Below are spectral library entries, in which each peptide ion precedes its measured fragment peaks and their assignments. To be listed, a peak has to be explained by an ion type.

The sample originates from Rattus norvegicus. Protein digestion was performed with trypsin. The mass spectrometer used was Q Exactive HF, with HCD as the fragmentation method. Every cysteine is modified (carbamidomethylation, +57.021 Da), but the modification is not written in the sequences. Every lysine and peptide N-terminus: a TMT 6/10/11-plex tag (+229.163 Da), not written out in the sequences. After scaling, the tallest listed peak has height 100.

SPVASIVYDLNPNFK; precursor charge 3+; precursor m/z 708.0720
m/z 120.081 I 8 <immonium F>
m/z 136.076 I 22 <immonium Y>
m/z 212.103 I 10 <int NP>
m/z 230.170 I 21 <tag ion>
m/z 279.097 I 7 <int YD>
m/z 359.211 I 8 <y4-NH3++>
m/z 367.724 I 16 <y4++>
m/z 376.277 I 27 <y1>
m/z 378.166 I 8 <int VYD>
m/z 416.227 I 12 <y5-NH3++>
m/z 513.321 I 6 <b3>
m/z 523.347 I 22 <y2>
m/z 584.361 I 14 <b4>
m/z 637.390 I 18 <y3>
m/z 653.386 I 22 <b5-H2O>
m/z 671.394 I 34 <b5>
m/z 734.441 I 100 <y4>
m/z 766.463 I 8 <b6-H2O>
m/z 784.477 I 47 <b6>
m/z 848.483 I 21 <y5>
m/z 883.547 I 32 <b7>
m/z 1161.641 I 21 <b9>
Estimated confidence: 0.99

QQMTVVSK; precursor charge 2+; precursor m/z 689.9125
m/z 101.071 I 13 <immonium Q>
m/z 230.171 I 100 <tag ion>
m/z 330.235 I 13 <a1>
m/z 358.229 I 43 <b1>
m/z 376.276 I 52 <y1>
m/z 463.310 I 33 <y2>
m/z 486.289 I 31 <b2>
m/z 562.378 I 30 <y3>
m/z 617.330 I 21 <b3>
m/z 661.455 I 9 <y4>
m/z 681.400 I 32 <p-NH3++>
m/z 718.377 I 24 <b4>
m/z 762.491 I 27 <y5>
m/z 799.429 I 10 <b5-H2O>
m/z 817.449 I 20 <b5>
m/z 893.536 I 18 <y6>
m/z 916.520 I 17 <b6>
m/z 1003.554 I 10 <b7>
m/z 1021.583 I 29 <y7>
Estimated confidence: 0.99

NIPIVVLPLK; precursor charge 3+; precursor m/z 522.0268
m/z 293.711 I 11 <y3++>
m/z 376.276 I 100 <y1>
m/z 457.298 I 19 <b2>
m/z 489.362 I 47 <y2>
m/z 586.414 I 93 <y3>
m/z 667.437 I 36 <b4>
m/z 699.495 I 12 <y4>
m/z 766.504 I 39 <b5>
m/z 865.572 I 14 <b6>
Estimated confidence: 0.99

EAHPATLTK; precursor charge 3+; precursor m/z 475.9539
m/z 110.072 I 100 <immonium H>
m/z 141.102 I 19 <int PA-CO>
m/z 169.097 I 16 <int PA>
m/z 187.144 I 6 <int TL-CO>
m/z 215.140 I 4 <int TL>
m/z 230.171 I 31 <tag ion>
m/z 284.158 I 16 <b3++>
m/z 332.685 I 10 <b4++>
m/z 359.213 I 13 <b1>
m/z 368.201 I 8 <b5++>
m/z 376.276 I 71 <y1>
m/z 402.254 I 6 <a2>
m/z 409.720 I 17 <b6-H2O++>
m/z 418.732 I 5 <b6++>
m/z 430.248 I 29 <b2>
m/z 539.315 I 19 <a3>
m/z 567.310 I 80 <b3>
m/z 590.405 I 22 <y3>
m/z 691.460 I 43 <y4>
m/z 762.491 I 13 <y5>
Estimated confidence: 0.99

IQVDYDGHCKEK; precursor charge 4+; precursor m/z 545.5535
m/z 110.072 I 80 <immonium H>
m/z 136.076 I 41 <immonium Y>
m/z 230.171 I 80 <tag ion>
m/z 376.276 I 100 <y1>
m/z 431.794 I 14 <y3++>
m/z 471.317 I 20 <b2>
m/z 498.936 I 13 <y8+++>
m/z 511.807 I 46 <y4++>
m/z 541.053 I 11 <p-H2O++++>
m/z 541.304 I 18 <p-NH3++++>
m/z 608.854 I 17 <y6++>
m/z 657.367 I 17 <y7-H2O++>
m/z 666.371 I 13 <y7++>
m/z 685.410 I 38 <b4>
m/z 747.897 I 10 <y8++>
m/z 963.508 I 13 <b6>
Estimated confidence: 0.99

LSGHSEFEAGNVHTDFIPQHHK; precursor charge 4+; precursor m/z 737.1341
m/z 110.072 I 100 <immonium H>
m/z 230.171 I 77 <tag ion>
m/z 257.172 I 32 <y2++>
m/z 312.688 I 21 <b4++>
m/z 325.701 I 35 <y3++>
m/z 356.204 I 18 <b5++>
m/z 376.276 I 99 <y1>
m/z 411.717 I 17 <b6-H2O++>
m/z 420.727 I 58 <b6++>
m/z 438.256 I 65 <y5++>
m/z 494.259 I 18 <b7++>
m/z 513.335 I 79 <y2>
m/z 558.783 I 56 <b8++>
m/z 594.295 I 28 <b9++>
m/z 604.299 I 14 <b15+++>
m/z 624.367 I 16 <b4>
m/z 650.396 I 32 <y3>
m/z 676.371 I 27 <y9++>
m/z 679.834 I 32 <b11++>
m/z 693.387 I 17 <b5-H2O>
m/z 729.362 I 27 <b12++>
m/z 732.625 I 16 <p-H2O++++>
m/z 732.879 I 40 <p-NH3++++>
m/z 733.131 I 27 <p-NH3++++ isotope>
m/z 744.899 I 34 <y10++>
m/z 761.411 I 14 <y4-NH3>
m/z 840.440 I 20 <b6>
m/z 875.507 I 71 <y5>
m/z 905.928 I 20 <b15++>
m/z 915.485 I 15 <y14++>
m/z 979.473 I 24 <b16++>
m/z 979.989 I 28 <y15++>
m/z 1036.028 I 28 <b17++>
m/z 1053.527 I 15 <y16++>
Estimated confidence: 0.99